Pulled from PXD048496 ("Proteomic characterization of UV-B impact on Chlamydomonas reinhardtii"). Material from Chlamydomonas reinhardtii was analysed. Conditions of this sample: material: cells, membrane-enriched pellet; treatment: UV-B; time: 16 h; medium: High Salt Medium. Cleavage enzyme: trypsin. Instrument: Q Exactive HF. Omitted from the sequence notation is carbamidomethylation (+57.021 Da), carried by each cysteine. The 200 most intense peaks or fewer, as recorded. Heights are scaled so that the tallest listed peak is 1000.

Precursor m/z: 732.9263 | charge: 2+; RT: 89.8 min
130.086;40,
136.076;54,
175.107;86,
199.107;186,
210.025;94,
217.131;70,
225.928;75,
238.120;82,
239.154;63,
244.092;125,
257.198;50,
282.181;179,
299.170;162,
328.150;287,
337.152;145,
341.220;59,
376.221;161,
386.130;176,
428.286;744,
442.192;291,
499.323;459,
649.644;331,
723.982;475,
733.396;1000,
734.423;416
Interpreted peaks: 428.286 (y4), 499.323 (y5 +A), 199.107 (b2 +[+27.9949]-AV), 328.150 (b3 +E), 442.192 (b4 +N), 130.086 (y1-17), 244.092 (int(EN)), 282.181 (int(IAP)), 299.170 (int(INA))
ID: [+27.9949]-AVENINAIIAPALK
Probability correct: 40%
Precursor neutral mass: 1463.838 Da